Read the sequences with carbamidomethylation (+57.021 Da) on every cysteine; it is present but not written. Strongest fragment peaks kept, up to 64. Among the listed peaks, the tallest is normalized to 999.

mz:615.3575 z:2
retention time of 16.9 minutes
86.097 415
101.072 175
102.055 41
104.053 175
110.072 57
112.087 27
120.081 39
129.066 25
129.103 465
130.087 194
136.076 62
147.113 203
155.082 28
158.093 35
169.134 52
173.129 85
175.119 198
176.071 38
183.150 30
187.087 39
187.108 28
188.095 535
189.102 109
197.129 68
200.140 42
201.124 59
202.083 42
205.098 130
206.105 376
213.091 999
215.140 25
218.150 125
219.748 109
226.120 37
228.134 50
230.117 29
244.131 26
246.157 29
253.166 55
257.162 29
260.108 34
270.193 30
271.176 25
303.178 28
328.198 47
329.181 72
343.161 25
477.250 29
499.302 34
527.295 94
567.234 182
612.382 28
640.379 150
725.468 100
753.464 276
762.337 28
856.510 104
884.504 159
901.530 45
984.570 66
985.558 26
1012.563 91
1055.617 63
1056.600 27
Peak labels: 147.113 y1 +K | 218.150 y2 +A | 477.250 y4 +MQ | 270.193 b2 +LR | 527.295 b4 +QE | 640.379 b5 +L | 753.464 b6 +L | 884.504 b7 +M | 1012.563 b8 +Q | 129.103 y1-H2O | 130.087 y1-NH3 | 200.140 y2-H2O | 201.124 y2-NH3 | 328.198 y3-H2O | 329.181 y3-NH3 | 253.166 b2-NH3 | 499.302 a4 | 612.382 a5 | 725.468 a6 | 856.510 a7 | 984.570 a8 | 86.097 immonium L/I | 101.072 immonium Q | 102.055 immonium E | 104.053 immonium M | 112.087 immonium R-NH3
Sequence: LRQELLMQAK (confident)
PTMs: none
Calculated monoisotopic mass: 1228.6962 Da
Precursor mass error: +3.5 ppm
Intensity explained: 46%
Backbone bonds with an ion: 7 of 9
From protein: Styryl dye vacuolar localization protein 3 (SVL3, Q03088)
Location: 386-395
Measured neutral mass: 1228.700 Da
Order taken from the database: L1-R2, Q3-E4

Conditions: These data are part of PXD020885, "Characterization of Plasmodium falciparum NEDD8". Species of origin: Saccharomyces cerevisiae. Cleavage enzyme: trypsin. Fragmentation was carried out by HCD, with Q Exactive HF as the instrument.